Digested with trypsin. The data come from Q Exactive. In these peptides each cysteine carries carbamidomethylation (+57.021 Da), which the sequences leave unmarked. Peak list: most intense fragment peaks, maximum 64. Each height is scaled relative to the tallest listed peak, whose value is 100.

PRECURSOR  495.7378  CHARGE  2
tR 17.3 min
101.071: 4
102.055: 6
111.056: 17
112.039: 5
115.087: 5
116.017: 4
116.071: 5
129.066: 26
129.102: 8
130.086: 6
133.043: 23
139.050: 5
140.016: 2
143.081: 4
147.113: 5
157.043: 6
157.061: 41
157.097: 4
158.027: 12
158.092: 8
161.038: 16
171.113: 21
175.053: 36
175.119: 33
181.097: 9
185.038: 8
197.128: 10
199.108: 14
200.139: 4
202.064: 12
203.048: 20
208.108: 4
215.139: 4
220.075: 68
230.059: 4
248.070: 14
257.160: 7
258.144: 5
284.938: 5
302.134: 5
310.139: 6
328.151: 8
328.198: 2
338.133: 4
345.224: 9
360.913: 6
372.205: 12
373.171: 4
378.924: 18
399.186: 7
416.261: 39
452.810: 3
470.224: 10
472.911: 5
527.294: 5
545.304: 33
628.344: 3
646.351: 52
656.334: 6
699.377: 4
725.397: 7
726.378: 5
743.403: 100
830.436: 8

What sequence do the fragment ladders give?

Precursor at m/z 495.7378 and 2+, hence neutral mass 989.461 Da.

y-ion series, C-terminus onward, starting at 19.018 (water plus a proton):
y1 175.119: +156.101 = R
y3 345.224: +170.105 = a gap consistent with A + V, or G + L/I
y4 416.261: +71.037 = A
y5 545.304: +129.043 = E
y6 646.351: +101.047 = T
y7 743.403: +97.052 = P
y8 830.436: +87.033 = S
Gap between the last y ion and the whole peptide (MH+): 160.03 = C(+57.02)

The steps fix CSPTEA[170.105]R, where a mass stands for residues that they leave open.

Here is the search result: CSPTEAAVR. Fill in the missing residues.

170.105 Da is AV, whose residues add up to 170.106.
The whole peptide comes to 989.460 Da, against 989.461 measured.

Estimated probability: 99%
Peaks accounted for:
mz,ion
175.12,y1
345.22,y3
416.26,y4
545.30,y5
646.35,y6
743.40,y7
372.21,y7^2
830.44,y8
248.07,b2
158.09,y1-NH3
257.16,y2-NH3
328.20,y3-NH3
527.29,y5-H2O
628.34,y6-H2O
725.40,y7-H2O
726.38,y7-NH3
230.06,b2-H2O
133.04,a1
220.08,a2
115.09,AA-CO internal
143.08,AA internal
171.11,AV internal
181.10,PT-H2O internal
199.11,PT internal
302.13,TEA internal
310.14,PTE-H2O internal
328.15,PTE internal
373.17,TEAA internal
399.19,PTEA internal
470.22,PTEAA internal
102.06,imm. E